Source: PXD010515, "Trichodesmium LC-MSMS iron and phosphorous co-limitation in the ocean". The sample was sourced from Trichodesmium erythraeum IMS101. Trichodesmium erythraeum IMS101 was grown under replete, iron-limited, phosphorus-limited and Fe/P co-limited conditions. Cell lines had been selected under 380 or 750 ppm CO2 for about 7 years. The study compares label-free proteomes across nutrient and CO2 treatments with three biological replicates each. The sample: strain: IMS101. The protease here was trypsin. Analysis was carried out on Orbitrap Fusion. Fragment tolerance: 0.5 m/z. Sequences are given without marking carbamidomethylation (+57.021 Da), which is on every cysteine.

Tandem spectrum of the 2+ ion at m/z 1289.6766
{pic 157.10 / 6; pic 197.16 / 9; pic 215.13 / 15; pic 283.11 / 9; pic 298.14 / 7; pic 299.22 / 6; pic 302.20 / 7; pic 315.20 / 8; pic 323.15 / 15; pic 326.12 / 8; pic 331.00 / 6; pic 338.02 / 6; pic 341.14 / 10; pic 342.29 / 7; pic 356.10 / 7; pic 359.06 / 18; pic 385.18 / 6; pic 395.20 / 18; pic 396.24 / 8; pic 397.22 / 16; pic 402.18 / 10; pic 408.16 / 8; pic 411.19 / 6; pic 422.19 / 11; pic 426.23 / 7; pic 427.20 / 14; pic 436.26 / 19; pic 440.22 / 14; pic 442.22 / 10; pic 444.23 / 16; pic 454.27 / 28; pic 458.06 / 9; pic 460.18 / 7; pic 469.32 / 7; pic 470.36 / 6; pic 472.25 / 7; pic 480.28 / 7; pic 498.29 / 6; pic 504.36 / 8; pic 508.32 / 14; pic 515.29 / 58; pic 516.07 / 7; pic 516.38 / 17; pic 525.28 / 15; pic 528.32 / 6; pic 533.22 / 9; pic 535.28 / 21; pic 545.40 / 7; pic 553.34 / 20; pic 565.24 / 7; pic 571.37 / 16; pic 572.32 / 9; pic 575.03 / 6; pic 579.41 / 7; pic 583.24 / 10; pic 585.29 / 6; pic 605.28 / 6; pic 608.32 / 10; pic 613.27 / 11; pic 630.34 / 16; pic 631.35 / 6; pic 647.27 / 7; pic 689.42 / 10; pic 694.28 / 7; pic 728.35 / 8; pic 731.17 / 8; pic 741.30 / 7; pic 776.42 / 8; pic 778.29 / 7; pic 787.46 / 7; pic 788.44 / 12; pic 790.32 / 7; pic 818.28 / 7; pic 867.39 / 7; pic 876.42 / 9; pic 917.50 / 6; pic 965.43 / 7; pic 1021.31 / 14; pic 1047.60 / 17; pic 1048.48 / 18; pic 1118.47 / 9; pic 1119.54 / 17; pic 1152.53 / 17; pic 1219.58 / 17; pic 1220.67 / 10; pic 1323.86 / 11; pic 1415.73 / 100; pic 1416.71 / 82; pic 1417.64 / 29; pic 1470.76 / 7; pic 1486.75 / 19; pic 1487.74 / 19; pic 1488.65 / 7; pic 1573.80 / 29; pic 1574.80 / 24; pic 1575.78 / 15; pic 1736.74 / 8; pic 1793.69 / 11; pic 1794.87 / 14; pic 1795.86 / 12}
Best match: GSLTLVVDGYSAPVTAGNFVDLVQR, probability 99%
Mods: none; Theoretical neutral mass: 2577.3439 Da; Mass error: -2.0 ppm; Explained intensity: 44%; Precursor neutral mass: 2577.339 Da
Fragment ions: 157.10 y1-H2O, 341.14 b4-H2O, 359.06 b4, 385.18 y3-NH3, 402.18 y3, 444.23 a5, 454.27 b5-H2O, 472.25 b5, 498.29 y4-NH3, 515.29 y4, 553.34 b6-H2O, 571.37 b6, 613.27 y5-NH3, 630.34 y5, 631.35 y5 isotope, 787.46 y15++, 876.42 y7, 1047.60 y9, 1118.47 y10, 1219.58 y11, 1220.67 y11 isotope, 1415.73 y13, 1416.71 y13 isotope, 1486.75 y14, 1487.74 y14 isotope, 1573.80 y15, 1574.80 y15 isotope, 1736.74 y16